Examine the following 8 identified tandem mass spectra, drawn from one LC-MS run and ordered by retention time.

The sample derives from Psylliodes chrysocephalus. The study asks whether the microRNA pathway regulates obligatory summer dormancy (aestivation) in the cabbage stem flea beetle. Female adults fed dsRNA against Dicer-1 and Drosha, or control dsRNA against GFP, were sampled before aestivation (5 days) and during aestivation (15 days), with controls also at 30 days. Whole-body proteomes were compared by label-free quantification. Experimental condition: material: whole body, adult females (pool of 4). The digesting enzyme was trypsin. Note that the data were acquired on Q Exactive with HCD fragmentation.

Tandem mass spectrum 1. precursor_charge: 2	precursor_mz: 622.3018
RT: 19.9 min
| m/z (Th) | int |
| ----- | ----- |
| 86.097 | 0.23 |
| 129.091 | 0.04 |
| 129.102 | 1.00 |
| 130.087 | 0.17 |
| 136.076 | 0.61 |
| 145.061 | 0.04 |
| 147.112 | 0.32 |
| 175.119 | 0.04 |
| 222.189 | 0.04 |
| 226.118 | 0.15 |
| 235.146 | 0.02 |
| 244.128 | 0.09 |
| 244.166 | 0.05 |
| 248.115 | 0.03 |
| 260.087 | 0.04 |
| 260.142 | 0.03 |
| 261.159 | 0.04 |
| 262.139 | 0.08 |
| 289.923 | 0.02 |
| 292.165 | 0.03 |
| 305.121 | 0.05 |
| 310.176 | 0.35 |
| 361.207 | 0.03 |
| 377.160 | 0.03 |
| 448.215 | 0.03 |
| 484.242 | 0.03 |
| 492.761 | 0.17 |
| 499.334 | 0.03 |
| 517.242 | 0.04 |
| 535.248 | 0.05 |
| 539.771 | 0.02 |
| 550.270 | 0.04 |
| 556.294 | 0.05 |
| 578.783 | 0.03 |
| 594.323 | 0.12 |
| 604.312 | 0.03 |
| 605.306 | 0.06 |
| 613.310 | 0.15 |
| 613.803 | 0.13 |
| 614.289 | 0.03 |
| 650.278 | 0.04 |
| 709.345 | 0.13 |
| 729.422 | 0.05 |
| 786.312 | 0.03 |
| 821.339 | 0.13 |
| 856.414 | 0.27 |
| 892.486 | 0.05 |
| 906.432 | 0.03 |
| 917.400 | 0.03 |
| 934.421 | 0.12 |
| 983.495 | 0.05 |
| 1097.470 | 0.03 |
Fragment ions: y(1)+ +K 147.112, y(2)+ +Y 310.176, y(5)+ +GNL 594.323, y(6)+ +N[Deamidated] 709.345, y(7)+ +F 856.414, y(8)++ +K 492.761, y(9)++ +D 550.270, y(10)++ +G 578.783, b(2)+ +SG 145.061, b(3)+ +D 260.087, b(5)+ +KF 535.248, b(6)+ +N[Deamidated] 650.278, b(8)+ +GN 821.339, b(9)+ +L 934.421, b(10)+ +Y 1097.470, y(1)-H2O+ 129.102, y(1)-NH3+ 130.087, y(2)-H2O+ 292.165, y(8)-NH3++ 484.242, b(5)-H2O+ 517.242, b(9)-NH3+ 917.400, a(9)+ 906.432, int DK 244.128, int GDKF 448.215, imm(L/I) 86.097, imm(Y) 136.076
Possible sequences:
  SGDKFN[Deamidated]GNLYK (prob. 0.99)
Calculated monoisotopic mass: 1242.5881 Da | Cleavages seen: 9 of 10 | Neutral mass: 1242.589 Da | Order not shown by the fragments: G7-N8

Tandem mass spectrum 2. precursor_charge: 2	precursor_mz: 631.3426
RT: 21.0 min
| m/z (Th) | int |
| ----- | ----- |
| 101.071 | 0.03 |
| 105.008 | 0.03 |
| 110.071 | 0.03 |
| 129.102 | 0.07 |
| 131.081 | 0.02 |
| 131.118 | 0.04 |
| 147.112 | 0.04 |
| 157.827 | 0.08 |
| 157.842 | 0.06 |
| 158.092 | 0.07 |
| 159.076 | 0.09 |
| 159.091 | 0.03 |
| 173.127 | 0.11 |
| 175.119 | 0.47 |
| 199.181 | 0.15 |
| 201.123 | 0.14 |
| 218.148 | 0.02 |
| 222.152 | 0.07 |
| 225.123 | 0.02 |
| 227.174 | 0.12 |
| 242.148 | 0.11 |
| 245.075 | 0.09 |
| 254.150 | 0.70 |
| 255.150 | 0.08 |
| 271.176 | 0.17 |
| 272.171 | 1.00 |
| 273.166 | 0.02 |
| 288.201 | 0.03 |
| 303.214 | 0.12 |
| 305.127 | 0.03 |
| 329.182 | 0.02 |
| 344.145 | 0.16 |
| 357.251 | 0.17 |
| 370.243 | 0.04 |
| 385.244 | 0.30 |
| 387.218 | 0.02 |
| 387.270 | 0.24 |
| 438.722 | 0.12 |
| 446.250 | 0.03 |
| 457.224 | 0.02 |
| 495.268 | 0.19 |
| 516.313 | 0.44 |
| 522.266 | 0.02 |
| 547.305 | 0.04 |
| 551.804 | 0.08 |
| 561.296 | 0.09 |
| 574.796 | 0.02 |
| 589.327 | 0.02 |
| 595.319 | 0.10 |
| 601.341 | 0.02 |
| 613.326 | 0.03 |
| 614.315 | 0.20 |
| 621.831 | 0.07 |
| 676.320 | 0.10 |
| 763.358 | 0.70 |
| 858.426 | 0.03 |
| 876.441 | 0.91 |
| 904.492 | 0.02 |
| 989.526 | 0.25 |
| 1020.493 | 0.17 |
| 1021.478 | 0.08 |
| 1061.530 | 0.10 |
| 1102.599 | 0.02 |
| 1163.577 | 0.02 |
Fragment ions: y(1)+ +R 175.119, y(2)+ +K 303.214, y(4)+ +EE 561.296, y(5)+ +D 676.320, y(6)+ +S 763.358, y(7)+ +I 876.441, y(7)++ 438.722, y(8)+ +I 989.526, y(8)++ 495.268, y(9)+ +L 1102.599, y(9)++ 551.804, y(10)++ +S 595.319, b(2)+ +AS 159.076, b(4)+ +LI 385.244, y(1)-NH3+ 158.092, y(7)-H2O+ 858.426, b(3)-H2O+ 254.150, a(2)+ 131.081, a(4)+ 357.251, p-H2O++ 621.831, int SL-CO 173.127, int LI-CO 199.181, int SL 201.123, int LI 227.174, int DE 245.075
Possible sequences:
  ASLIISDEEKR with an M+1 precursor (prob. 0.99)
Calculated monoisotopic mass: 1259.6721 Da | Cleavages seen: 9 of 10 | Neutral mass: 1260.671 Da (M+1 peak) | Order not shown by the fragments: none

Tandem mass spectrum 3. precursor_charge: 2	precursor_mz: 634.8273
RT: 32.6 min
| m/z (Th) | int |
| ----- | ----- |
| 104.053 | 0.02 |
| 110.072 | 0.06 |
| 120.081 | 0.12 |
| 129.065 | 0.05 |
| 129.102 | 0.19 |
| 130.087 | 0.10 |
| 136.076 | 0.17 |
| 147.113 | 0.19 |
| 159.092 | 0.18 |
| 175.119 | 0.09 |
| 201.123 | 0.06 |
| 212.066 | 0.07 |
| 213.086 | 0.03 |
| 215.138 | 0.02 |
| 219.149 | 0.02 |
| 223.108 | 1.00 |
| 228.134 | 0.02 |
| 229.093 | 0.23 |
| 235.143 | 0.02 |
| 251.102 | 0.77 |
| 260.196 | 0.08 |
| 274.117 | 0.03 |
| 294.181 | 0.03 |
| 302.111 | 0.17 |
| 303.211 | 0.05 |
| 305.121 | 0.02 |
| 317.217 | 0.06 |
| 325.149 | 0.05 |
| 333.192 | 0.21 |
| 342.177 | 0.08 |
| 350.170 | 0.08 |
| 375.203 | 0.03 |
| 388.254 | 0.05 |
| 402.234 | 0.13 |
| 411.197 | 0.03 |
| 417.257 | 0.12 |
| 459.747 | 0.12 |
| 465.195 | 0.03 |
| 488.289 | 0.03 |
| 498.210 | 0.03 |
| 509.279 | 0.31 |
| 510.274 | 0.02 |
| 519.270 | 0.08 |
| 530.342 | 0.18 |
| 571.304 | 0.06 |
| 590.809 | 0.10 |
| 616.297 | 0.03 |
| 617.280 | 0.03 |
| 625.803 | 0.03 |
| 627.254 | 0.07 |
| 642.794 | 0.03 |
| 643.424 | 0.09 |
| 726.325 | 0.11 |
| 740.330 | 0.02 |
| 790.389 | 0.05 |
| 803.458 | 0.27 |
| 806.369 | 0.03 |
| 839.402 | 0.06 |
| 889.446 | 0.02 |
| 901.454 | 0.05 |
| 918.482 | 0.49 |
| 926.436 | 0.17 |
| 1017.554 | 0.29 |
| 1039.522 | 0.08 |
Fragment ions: y(1)+ +K 147.113, y(2)+ +R 303.211, y(3)+ +N 417.257, y(4)+ +L 530.342, y(5)+ +L 643.424, y(6)+ +C[Carbamidomethyl] 803.458, y(6)++ 402.234, y(7)+ +D 918.482, y(7)++ 459.747, y(8)+ +V 1017.554, y(8)++ 509.279, y(9)++ +Y 590.809, b(2)+ +SY 251.102, b(3)+ +V 350.170, b(4)+ +D 465.195, y(1)-H2O+ 129.102, y(1)-NH3+ 130.087, y(7)-NH3+ 901.454, a(2)+ 223.108, p-NH3++ 625.803, int LN 228.134, imm(Y) 136.076
Possible sequences:
  SYVDC[Carbamidomethyl]LLNRK with an M+1 precursor (prob. 0.99)
Calculated monoisotopic mass: 1266.6391 Da | Cleavages seen: 9 of 9 | Neutral mass: 1267.640 Da (M+1 peak) | Order not shown by the fragments: none

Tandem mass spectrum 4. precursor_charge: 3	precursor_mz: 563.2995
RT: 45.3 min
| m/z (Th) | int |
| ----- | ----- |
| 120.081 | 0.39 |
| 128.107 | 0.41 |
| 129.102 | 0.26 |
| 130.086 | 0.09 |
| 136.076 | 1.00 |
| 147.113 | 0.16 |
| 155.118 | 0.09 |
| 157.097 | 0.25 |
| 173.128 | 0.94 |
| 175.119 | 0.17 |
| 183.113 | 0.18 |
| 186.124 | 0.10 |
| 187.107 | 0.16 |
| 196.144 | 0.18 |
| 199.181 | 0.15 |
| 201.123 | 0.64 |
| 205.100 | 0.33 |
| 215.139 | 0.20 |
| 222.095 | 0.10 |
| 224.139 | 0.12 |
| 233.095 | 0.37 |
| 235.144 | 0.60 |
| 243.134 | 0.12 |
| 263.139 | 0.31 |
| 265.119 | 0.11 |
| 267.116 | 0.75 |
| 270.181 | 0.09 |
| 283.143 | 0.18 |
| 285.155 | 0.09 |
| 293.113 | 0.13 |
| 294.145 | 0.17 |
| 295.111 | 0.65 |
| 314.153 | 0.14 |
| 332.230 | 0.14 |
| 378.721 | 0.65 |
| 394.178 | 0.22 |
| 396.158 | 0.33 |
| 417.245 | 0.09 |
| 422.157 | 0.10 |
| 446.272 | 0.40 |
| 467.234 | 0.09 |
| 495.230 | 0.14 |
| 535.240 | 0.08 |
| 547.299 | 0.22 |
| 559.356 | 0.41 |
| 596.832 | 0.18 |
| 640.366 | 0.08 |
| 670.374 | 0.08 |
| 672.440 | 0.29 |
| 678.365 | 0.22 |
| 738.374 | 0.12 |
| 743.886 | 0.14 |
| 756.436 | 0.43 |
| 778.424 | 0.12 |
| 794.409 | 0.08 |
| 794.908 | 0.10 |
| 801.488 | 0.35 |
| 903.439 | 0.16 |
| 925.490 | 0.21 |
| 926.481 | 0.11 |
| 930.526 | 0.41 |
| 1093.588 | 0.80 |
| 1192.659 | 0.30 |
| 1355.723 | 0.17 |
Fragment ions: y(1)+ +K 147.113, y(3)+ +GK 332.230, y(4)+ +N 446.272, y(5)+ +I 559.356, y(6)+ +I 672.440, y(7)+ +E 801.488, y(8)+ +E 930.526, y(9)+ +Y 1093.588, y(9)++ 547.299, y(10)+ +V 1192.659, y(10)++ 596.832, y(11)+ +Y 1355.723, y(11)++ 678.365, y(12)++ +M 743.886, y(13)++ +T 794.409, b(2)+ +VT 201.123, b(4)+ +MY 495.230, y(1)-H2O+ 129.102, y(1)-NH3+ 130.086, b(2)-H2O+ 183.113, b(3)-H2O+ 314.153, a(2)+ 173.128, a(4)+ 467.234, int GK 186.124, int TM-CO 205.100, int EI-CO 215.139, int TM 233.095, int YV-CO 235.144, int EI 243.134, int YV 263.139, int YE-CO 265.119, int MY-CO 267.116, int ING 285.155, int YE 293.113, int MY 295.111, int MYV 394.178, int TMY 396.158, int YEE 422.157, int YEEI 535.240, imm(Y) 136.076, y(13)++ 13C 794.908
Possible sequences:
  VTMYVYEEIINGKK with an M+1 precursor (prob. 0.99)
Calculated monoisotopic mass: 1685.8698 Da | Cleavages seen: 12 of 13 | Neutral mass: 1686.877 Da (M+1 peak) | Order not shown by the fragments: G12-K13

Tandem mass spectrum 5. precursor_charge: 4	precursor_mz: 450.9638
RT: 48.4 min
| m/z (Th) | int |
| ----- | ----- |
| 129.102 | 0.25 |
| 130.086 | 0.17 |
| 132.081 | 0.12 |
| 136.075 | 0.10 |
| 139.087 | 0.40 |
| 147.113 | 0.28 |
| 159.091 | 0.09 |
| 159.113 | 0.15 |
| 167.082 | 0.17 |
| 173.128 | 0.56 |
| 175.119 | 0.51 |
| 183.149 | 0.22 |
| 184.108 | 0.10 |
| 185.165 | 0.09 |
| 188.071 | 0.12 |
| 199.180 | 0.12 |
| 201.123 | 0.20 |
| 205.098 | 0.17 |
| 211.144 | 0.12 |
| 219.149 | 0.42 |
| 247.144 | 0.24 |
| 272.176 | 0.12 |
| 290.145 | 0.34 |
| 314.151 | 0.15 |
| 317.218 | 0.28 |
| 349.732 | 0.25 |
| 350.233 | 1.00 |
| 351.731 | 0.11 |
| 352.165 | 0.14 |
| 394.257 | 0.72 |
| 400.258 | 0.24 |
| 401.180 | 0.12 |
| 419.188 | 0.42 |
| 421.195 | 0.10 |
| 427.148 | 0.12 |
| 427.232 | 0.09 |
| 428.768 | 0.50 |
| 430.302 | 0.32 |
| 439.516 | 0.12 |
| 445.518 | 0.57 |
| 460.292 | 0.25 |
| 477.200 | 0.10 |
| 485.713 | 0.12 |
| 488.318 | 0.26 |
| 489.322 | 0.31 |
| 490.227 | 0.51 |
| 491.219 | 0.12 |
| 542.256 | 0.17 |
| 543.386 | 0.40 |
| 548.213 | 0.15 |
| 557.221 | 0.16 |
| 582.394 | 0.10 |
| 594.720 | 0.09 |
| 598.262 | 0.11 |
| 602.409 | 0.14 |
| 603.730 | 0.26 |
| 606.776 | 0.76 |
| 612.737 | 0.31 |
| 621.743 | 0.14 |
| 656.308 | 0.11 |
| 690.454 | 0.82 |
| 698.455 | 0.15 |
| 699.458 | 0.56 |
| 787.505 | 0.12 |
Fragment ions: y(1)+ +R 175.119, y(2)+ +D 290.145, y(3)+ +E 419.188, y(4)+ +A 490.227, y(9)++ 557.221, y(10)++ +E 621.743, b(4)+ 460.292, b(7)++ +VED[Cation:Ca] 421.195, b(8)++ +E 485.713, b(9)++ +L 542.256, b(10)++ +E 606.776, b(11)++ +V 656.308, y(3)-H2O+ 401.180, y(9)-H2O++ 548.213, y(10)-H2O++ 612.737, b(8)-NH3++ 477.200, b(10)-NH3++ 598.262
Possible sequences:
  KLAFVEDELEVAEDR and a calcium ion in place of two protons (+37.947 Da), position not fixed by the fragments (prob. 0.90)
Neutral mass: 1799.826 Da

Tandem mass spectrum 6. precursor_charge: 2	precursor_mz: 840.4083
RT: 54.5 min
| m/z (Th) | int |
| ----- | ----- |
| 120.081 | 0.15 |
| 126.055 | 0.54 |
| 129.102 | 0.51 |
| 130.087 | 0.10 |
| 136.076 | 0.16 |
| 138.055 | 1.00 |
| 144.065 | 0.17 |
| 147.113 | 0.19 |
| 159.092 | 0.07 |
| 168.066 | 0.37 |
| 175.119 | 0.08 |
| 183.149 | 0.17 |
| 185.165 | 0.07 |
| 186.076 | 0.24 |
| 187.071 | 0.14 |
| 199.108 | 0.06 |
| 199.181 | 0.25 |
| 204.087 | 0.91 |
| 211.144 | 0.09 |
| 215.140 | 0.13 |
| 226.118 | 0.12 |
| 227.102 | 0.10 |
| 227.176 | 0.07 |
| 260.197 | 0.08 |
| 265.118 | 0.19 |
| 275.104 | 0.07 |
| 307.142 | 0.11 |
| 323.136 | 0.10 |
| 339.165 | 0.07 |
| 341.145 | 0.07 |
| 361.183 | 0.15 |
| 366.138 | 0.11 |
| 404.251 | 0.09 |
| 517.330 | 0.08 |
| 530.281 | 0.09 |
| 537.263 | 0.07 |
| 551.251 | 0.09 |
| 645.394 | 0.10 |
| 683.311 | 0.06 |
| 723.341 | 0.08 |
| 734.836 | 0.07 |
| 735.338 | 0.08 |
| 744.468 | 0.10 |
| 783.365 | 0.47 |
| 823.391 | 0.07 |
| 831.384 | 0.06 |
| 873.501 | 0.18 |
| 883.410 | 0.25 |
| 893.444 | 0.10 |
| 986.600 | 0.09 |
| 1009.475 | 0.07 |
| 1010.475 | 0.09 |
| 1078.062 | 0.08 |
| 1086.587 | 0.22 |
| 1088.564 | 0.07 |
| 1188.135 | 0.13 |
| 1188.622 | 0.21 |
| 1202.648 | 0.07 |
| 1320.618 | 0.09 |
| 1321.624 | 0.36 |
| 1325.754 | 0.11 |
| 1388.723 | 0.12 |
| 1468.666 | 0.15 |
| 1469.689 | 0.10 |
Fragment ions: y(1)+ +K 147.113, y(2)+ +C[Carbamidomethyl] 307.142, y(7)+ 883.410, y(12)+ 1468.666, y(12)++ 734.836, y(13)++ +P 783.365, b(2)+ +LP 211.144, b(6)+ 683.311, b(8)+ +IP 893.444, y(1)-H2O+ 129.102, y(1)-NH3+ 130.087, a(2)+ 183.149, p-NH3++ 831.384, imm(F) 120.081, y(12)++ 13C 735.338
Possible sequences:
  LPPNC[Carbamidomethyl]TIPNFAFC[Carbamidomethyl]K with an M+1 precursor (prob. 0.99)
Calculated monoisotopic mass: 1677.8007 Da | Cleavages seen: 7 of 13 | Neutral mass: 1678.802 Da (M+1 peak) | Order not shown by the fragments: P3-T6, N9-F12

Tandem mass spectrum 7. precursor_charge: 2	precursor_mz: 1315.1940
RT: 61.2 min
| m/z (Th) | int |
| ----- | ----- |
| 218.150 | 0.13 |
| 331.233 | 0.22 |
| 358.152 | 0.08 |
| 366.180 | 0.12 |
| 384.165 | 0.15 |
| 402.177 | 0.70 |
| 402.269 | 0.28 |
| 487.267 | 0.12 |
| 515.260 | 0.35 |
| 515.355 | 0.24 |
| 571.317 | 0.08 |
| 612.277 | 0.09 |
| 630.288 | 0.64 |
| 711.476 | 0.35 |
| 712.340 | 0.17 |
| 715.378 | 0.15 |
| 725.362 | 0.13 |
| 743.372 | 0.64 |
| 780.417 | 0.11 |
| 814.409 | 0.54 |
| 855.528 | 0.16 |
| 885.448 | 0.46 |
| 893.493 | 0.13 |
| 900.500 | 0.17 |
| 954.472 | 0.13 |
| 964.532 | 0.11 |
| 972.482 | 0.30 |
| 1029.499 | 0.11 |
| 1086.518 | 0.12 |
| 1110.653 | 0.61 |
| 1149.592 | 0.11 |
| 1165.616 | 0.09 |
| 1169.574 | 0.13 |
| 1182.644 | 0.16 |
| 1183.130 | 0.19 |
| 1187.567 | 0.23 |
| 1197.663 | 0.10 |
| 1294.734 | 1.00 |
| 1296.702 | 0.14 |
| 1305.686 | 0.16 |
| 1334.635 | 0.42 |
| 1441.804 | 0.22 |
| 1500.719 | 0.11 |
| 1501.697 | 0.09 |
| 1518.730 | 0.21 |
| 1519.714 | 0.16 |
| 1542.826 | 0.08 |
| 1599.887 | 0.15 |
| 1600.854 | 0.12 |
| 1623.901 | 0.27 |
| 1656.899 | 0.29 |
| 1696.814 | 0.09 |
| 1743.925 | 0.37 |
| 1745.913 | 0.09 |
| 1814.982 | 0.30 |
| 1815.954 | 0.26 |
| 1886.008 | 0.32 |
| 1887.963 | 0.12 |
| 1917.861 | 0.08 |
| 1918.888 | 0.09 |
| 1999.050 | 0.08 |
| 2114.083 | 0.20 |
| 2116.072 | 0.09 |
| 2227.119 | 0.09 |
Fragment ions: y(2)+ +AK 218.150, y(3)+ +L 331.233, y(4)+ +A 402.269, y(5)+ +L 515.355, y(7)+ +PV 711.476, y(9)+ +GS 855.528, y(12)+ +PGT 1110.653, y(14)+ +PS 1294.734, y(15)+ +F 1441.804, y(17)+ +GT 1599.887, y(18)+ +G 1656.899, y(19)+ +S 1743.925, y(20)+ +A 1814.982, y(21)+ +A 1886.008, y(25)++ 1182.644, b(3)+ +YTH 402.177, b(4)+ +I 515.260, b(5)+ +D 630.288, b(6)+ +I 743.372, b(7)+ +A 814.409, b(8)+ +A 885.448, b(9)+ +S 972.482, b(10)+ +G 1029.499, b(11)+ +G 1086.518, b(12)+ +T 1187.567, b(13)+ +F 1334.635, b(15)+ +PS 1518.730, b(23)+ 2227.119, b(3)-H2O+ 384.165, b(5)-H2O+ 612.277, b(6)-H2O+ 725.362, b(9)-H2O+ 954.472, b(15)-H2O+ 1500.719, a(4)+ 487.267, a(6)+ 715.378, p-H2O++ 1305.686, int HID 366.180
Possible sequences:
  YTHIDIAASGGTFPSPGTGSPVLALAK with an M+1 precursor (prob. 0.99)
Calculated monoisotopic mass: 2627.3595 Da | Cleavages seen: 19 of 26 | Neutral mass: 2628.373 Da (M+1 peak) | Order not shown by the fragments: Y1-T2, P14-S15, P16-T18, G19-S20, P21-V22, A26-K27

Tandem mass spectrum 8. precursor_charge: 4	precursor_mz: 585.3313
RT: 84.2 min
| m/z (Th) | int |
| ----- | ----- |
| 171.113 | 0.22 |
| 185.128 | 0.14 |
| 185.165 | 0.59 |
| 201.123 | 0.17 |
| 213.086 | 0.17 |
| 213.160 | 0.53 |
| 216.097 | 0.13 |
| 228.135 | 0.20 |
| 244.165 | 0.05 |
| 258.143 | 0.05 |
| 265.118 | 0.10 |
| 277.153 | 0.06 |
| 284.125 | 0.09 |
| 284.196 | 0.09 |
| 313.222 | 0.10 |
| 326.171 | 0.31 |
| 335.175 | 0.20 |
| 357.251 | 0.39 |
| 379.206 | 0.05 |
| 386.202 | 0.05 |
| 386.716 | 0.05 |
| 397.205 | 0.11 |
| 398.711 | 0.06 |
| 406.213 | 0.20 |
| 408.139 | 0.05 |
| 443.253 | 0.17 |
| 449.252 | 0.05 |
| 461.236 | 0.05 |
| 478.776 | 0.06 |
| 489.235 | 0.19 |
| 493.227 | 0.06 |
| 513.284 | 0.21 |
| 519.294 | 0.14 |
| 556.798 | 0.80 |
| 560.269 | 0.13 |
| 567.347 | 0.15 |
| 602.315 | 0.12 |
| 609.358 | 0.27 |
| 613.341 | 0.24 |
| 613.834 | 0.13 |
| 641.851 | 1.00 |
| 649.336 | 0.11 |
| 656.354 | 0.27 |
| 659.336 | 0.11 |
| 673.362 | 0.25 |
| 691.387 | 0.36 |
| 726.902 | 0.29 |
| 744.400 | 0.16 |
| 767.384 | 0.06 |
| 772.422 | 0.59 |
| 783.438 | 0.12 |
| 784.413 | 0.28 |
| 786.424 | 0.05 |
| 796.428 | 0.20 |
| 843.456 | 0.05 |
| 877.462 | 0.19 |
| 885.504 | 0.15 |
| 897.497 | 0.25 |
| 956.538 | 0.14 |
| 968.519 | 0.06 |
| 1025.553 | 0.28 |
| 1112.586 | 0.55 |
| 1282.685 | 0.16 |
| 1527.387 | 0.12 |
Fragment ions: y(3)+ +GMK 335.175, y(4)+ +A 406.213, y(5)+ +L 519.294, y(6)+ +H 656.354, y(7)+ +Q 784.413, y(8)+ +I 897.497, y(8)++ 449.252, y(9)+ +A 968.519, y(10)+ +G 1025.553, y(10)++ 513.284, y(11)+ +S 1112.586, y(11)++ 556.798, y(12)++ +I 613.341, y(13)+ +G 1282.685, y(13)++ 641.851, y(14)++ +V 691.387, y(15)++ +A 726.902, y(16)++ +I 783.438, b(2)+ +IV 213.160, b(3)+ +A 284.196, b(6)+ +PDL 609.358, b(7)+ +Y 772.422, b(8)+ +I 885.504, b(9)+ +A 956.538, y(7)-NH3+ 767.384, a(2)+ 185.165, int VA 171.113, int IA 185.128, int IS 201.123, int PD 213.086, int SGA 216.097, int AVG 228.135, int GIS 258.143, int LY 277.153, int APD 284.125, int PDL 326.171, int IQH 379.206, int APDL 397.205, int PDLY 489.235, int PDLYI 602.315
Possible sequences:
  IVAPDLYIAVGISGAIQHLAGMK with an M+1 precursor (prob. 0.99)
Calculated monoisotopic mass: 2336.2926 Da | Cleavages seen: 17 of 22 | Neutral mass: 2337.296 Da (M+1 peak) | Order not shown by the fragments: I1-V2, P4-L6, G21-K23